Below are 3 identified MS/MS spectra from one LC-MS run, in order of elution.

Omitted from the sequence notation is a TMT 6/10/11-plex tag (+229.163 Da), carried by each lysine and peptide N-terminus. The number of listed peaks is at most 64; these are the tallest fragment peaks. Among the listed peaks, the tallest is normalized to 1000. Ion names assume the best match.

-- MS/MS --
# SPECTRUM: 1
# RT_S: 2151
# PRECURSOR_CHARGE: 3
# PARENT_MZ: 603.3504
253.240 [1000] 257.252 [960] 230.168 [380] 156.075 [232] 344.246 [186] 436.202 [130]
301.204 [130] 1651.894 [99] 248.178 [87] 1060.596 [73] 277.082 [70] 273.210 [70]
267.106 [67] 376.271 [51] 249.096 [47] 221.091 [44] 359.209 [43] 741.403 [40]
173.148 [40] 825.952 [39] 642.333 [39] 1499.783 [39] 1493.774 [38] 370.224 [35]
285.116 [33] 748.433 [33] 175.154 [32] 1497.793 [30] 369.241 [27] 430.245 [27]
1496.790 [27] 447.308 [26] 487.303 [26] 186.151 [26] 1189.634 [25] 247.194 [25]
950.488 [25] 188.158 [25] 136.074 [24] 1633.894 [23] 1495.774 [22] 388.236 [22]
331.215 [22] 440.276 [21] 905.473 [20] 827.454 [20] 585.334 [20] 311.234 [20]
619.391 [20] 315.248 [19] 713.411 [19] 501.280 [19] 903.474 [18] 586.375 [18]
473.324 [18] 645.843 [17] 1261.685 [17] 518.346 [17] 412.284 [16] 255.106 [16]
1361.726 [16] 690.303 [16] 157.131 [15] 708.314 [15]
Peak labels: cleaved tag = 230.168, a1+ = 331.215, b1+ = 359.209, y1+ = 376.271, b2+ = 430.245, y2+ = 447.308, b3+ = 501.280, y3+ = 518.346, y4+ = 619.391, b8++ = 645.843, y5+ = 748.433, y7+ = 950.488, b6+ = 1060.596, b7+ = 1189.634, b9+ = 1361.726
Proposed sequence: EAAKSDETAAK
How sure: probable, 90%
Molecular formula: C69[13C]12H137N16[15N]3O26; Calculated mass: 1807.0296 Da; Precursor mass error: -0.1 ppm; Explained intensity: 16%; Protein match: Heat shock protein beta-1 (HSPB1, P04792); Species: Homo sapiens; Order not shown by the fragments: S5-D6

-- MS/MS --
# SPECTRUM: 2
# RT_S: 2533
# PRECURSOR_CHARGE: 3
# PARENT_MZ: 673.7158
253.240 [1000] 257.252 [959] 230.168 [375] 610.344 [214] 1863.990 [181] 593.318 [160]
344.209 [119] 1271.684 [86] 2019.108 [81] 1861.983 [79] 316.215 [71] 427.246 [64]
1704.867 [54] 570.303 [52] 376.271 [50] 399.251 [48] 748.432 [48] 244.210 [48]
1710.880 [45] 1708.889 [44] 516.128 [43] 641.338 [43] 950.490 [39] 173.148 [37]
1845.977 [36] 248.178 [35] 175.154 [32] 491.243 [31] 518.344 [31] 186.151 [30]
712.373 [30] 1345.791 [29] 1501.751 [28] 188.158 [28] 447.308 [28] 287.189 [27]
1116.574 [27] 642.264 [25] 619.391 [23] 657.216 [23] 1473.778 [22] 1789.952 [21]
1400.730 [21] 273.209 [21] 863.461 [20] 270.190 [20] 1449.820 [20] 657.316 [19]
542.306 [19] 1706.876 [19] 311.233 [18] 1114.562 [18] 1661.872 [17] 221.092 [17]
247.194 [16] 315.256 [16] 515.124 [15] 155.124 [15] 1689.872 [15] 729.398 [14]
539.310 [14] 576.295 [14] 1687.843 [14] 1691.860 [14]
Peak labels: cleaved tag = 230.168, b1+ = 287.189, a2+ = 316.215, b2+ = 344.209, y1+ = 376.271, y2+ = 447.308, y3+ = 518.344, a4+ = 542.306, b4+ = 570.303, y4+ = 619.391, b5+ = 641.338, b6+ = 712.373, y5+ = 748.432, y6+ = 863.461, y7+ = 950.490, b9+ = 1271.684, b10+ = 1400.730, y10+ = 1449.820, precursor+ = 2019.108
Proposed sequence: GGPEAAKSDETAAK
How sure: probable, 90%
Molecular formula: C78[13C]12H150N19[15N]3O29; Calculated mass: 2018.1253 Da; Precursor mass error: +0.1 ppm; Explained intensity: 25%; Protein match: Heat shock protein beta-1 (HSPB1, P04792); Species: Homo sapiens; Order not shown by the fragments: P3-E4

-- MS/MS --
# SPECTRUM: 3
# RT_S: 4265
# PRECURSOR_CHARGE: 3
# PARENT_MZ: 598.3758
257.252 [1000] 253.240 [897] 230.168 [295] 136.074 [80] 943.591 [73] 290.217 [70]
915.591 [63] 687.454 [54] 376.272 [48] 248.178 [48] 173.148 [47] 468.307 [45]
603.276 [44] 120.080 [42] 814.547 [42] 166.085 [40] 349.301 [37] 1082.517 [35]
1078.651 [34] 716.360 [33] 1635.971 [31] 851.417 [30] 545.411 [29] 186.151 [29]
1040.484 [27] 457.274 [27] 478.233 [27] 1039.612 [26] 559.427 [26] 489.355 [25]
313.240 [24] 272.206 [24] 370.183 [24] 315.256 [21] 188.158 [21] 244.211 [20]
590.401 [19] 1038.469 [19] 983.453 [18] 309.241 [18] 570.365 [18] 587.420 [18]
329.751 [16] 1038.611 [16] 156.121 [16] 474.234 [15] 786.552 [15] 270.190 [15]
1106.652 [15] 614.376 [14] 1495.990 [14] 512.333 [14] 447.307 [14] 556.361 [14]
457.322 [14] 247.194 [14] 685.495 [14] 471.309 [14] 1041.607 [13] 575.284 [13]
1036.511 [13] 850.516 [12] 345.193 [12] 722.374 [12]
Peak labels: imm(Y) = 136.074, cleaved tag = 230.168, y1+ = 376.272, y2+ = 489.355, a1+ = 559.427, b1+ = 587.420, y3+ = 590.401, y4+ = 687.454, a3+ = 786.552, b3+ = 814.547, y5+ = 850.516, a4+ = 915.591, b4+ = 943.591, a5+ = 1078.651, b5+ = 1106.652
Proposed sequence: KVQEYPTLK
How sure: probable, 90%
Molecular formula: C75[13C]12H144N15[15N]3O21; Calculated mass: 1792.1067 Da; Precursor mass error: -0.6 ppm; Explained intensity: 21%; Protein match: E3 ubiquitin-protein transferase MAEA (MAEA, Q7L5Y9); Species: Homo sapiens; Order not shown by the fragments: V2-Q3

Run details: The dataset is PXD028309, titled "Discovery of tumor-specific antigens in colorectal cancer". The sample analysed here came from Homo sapiens. Peptides were generated by digestion with trypsin. The instrument was Orbitrap Exploris 480.